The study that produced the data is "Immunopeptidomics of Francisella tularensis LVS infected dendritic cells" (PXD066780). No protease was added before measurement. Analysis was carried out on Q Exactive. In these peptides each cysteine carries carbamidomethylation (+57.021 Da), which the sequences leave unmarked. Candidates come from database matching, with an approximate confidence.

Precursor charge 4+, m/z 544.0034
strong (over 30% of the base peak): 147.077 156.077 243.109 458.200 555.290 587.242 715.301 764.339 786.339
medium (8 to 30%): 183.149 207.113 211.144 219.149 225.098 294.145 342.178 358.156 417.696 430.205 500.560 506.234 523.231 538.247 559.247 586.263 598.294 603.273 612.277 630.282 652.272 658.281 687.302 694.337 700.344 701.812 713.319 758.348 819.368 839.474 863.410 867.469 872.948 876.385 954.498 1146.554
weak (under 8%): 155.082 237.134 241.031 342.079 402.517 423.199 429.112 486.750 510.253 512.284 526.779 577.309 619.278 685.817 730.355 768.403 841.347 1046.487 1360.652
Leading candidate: RDGEEAGAYDGPRTADGIVSH
Conf.: 0.99
Also possible: nothing close
Modifications: none
Chemical formula: C89H137N29O35
Calculated monoisotopic mass: 2171.9832 Da
Precursor mass error: +0.6 ppm
Bond coverage: 11 of 20
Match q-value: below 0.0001
Source protein: Protein disulfide-isomerase A3 (Pdia3, P27773)
Order not shown by the fragments: R1-E4, Y9-D10, P12-D16, G17-I18
What each peak is:
m/z 155.082: internal GP
m/z 156.077: y1
m/z 225.098: y2-H2O
m/z 243.109: y2
m/z 342.178: y3
m/z 358.156: b7^2
m/z 430.205: a4
m/z 458.200: b4
m/z 512.284: y5
m/z 526.779: y10^2
m/z 555.290: y11^2
m/z 559.247: a5
m/z 587.242: b5
m/z 598.294: internal PRTADG
m/z 630.282: a6
m/z 658.281: b6
m/z 685.817: y13-NH3^2
m/z 687.302: a7
m/z 694.337: y13^2
m/z 715.301: b7
m/z 758.348: a8
m/z 786.339: b8